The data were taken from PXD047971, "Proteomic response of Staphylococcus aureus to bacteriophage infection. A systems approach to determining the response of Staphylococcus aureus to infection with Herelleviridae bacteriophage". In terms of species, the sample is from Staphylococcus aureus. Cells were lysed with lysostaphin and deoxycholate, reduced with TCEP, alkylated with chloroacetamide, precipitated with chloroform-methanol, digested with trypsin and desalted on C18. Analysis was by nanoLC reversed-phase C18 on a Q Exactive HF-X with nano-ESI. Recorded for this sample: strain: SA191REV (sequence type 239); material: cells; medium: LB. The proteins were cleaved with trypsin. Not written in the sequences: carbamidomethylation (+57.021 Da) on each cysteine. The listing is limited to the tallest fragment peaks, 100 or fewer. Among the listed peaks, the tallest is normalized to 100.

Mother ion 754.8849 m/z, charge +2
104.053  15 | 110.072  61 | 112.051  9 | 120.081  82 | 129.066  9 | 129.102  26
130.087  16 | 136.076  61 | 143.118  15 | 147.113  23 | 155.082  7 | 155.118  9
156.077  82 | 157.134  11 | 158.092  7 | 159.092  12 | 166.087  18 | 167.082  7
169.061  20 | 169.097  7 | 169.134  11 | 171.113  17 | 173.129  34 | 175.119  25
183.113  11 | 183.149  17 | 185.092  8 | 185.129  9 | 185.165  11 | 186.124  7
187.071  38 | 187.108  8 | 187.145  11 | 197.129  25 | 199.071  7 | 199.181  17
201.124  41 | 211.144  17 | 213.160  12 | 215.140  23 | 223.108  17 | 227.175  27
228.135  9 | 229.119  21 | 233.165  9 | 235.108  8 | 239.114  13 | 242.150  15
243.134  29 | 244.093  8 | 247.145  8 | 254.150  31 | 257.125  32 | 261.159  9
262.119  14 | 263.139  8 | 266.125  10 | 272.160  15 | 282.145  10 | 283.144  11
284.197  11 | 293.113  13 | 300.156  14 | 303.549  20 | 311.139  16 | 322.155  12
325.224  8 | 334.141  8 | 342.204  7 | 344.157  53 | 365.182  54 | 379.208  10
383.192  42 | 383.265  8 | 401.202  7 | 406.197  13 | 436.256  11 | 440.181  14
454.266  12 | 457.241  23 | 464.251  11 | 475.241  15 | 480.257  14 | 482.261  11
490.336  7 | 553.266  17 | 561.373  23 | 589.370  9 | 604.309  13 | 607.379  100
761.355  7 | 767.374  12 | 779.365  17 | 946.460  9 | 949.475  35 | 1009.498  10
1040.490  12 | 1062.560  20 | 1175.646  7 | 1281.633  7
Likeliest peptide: EGLTVLEYFISTH
Chance of being right: 99%
Modified residues: none | Calculated mass: 1507.7559 Da | Mass error: -0.4 ppm | Cleavages seen: 10 of 12 | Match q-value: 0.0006 | Residues the ladder does not order: E1-G2, L6-E7
Peak annotations:
120.081,imm. F
156.077,y1
110.072,imm. H
136.076,imm. Y
344.157,y3
383.192,b4-H2O
187.071,b2
257.125,y2
457.241,y4
169.061,b2-H2O
553.266,internal LEYF
272.160,a3
300.156,b3
440.181,internal EYF
239.114,y2-H2O
406.197,internal LEY
604.309,y5
767.374,y6
482.261,b5-H2O
282.145,b3-H2O
1009.498,y8
342.204,internal VLE
401.202,b4